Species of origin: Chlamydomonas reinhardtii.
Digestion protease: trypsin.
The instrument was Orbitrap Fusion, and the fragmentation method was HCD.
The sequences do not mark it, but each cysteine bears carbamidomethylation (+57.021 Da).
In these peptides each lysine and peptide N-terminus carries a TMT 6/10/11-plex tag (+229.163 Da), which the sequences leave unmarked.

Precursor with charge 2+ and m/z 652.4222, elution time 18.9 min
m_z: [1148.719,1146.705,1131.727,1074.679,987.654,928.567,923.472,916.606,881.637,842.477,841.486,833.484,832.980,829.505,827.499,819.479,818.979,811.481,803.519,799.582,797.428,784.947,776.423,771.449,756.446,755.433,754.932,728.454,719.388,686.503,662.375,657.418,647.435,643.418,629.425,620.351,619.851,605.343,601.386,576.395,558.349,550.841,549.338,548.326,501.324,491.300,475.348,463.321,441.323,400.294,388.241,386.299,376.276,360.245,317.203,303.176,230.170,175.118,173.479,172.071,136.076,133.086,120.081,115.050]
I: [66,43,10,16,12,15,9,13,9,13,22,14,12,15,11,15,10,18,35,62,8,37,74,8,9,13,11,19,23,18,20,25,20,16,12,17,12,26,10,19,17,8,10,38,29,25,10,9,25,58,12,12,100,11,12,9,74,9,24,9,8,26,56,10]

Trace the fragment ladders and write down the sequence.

Converting the precursor at m/z 652.4222 (2+) to neutral mass gives 1302.830 Da.

Start at 19.018 (water plus a proton) and follow the y series from the C-terminus:
y1 376.276: +357.258 = K(+229.16)
y2 475.348: +99.072 = V
y3 576.395: +101.047 = T
y4 647.435: +71.040 = A
y 803.519: +156.084 = a mass that would fit R, or G + V
y 916.606: +113.087 = L/I
y 987.654: +71.048 = A
The last y ion falls 316.18 short of MH+, which corresponds to S with the terminal +229.16

b-ion ladder, read starting at the N-terminus, from a single proton (1.007):
b1 317.203: +316.196 = S with the terminal +229.16
b2 388.241: +71.038 = A
b3 501.324: +113.083 = L/I
b4 558.349: +57.025 = G
b5 657.418: +99.069 = V
b6 728.454: +71.036 = A
b7 829.505: +101.051 = T
b8 928.567: +99.062 = V
Spacing between the final b ion and MH+ minus water: 357.26 = K(+229.16)

The matched peptide reads SALGVATVK and has a calculated mass of 1302.828 Da. The masses do not tell L from I, so that choice is not read from the ladders.

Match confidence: 0.99
Annotated peaks: 376.28 = y(1), 475.35 = y(2), 576.40 = y(3), 647.44 = y(4), 803.52 = y(6), 916.61 = y(7), 987.65 = y(8), 317.20 = b(1), 388.24 = b(2), 501.32 = b(3), 558.35 = b(4), 657.42 = b(5), 728.45 = b(6), 829.51 = b(7), 928.57 = b(8), 629.43 = y(4)-H2O, 811.48 = b(7)-H2O, 360.25 = a(2), 643.42 = precursor-H2O++, 230.17 = cleaved tag